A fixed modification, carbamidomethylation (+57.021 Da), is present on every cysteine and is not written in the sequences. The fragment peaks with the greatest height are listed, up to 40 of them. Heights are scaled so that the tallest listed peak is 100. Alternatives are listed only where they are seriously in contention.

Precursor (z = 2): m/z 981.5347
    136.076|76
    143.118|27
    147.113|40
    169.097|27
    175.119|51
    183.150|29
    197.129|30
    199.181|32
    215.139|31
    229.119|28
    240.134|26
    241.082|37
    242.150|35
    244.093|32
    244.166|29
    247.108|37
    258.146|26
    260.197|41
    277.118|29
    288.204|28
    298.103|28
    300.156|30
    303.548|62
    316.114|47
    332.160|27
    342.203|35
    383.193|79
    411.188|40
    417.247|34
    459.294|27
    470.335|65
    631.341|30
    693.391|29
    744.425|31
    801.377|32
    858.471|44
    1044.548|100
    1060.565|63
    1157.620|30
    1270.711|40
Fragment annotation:
imm Y 136.076
y1 147.113
b2-H2O 241.082
internal LAG 242.150
y2-NH3 258.146
b3-H2O 298.103
internal EGI 300.156
b3 316.114
b4-H2O 411.188
y4 459.294
y6 693.391
Candidate: EEGILAGISSGAAIYAAIQK
Match probability: 0.60
Neutral mass: 1961.055 Da

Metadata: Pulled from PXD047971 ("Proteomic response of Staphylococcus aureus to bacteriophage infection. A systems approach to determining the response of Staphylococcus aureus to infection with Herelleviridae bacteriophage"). Sample organism: Staphylococcus aureus. Cells were lysed with lysostaphin and deoxycholate, reduced with TCEP, alkylated with chloroacetamide, precipitated with chloroform-methanol, digested with trypsin and desalted on C18. Analysis was by nanoLC reversed-phase C18 on a Q Exactive HF-X with nano-ESI. Conditions of this sample: strain: SA191REV (sequence type 239); material: cells; medium: LB. Cleavage enzyme: trypsin.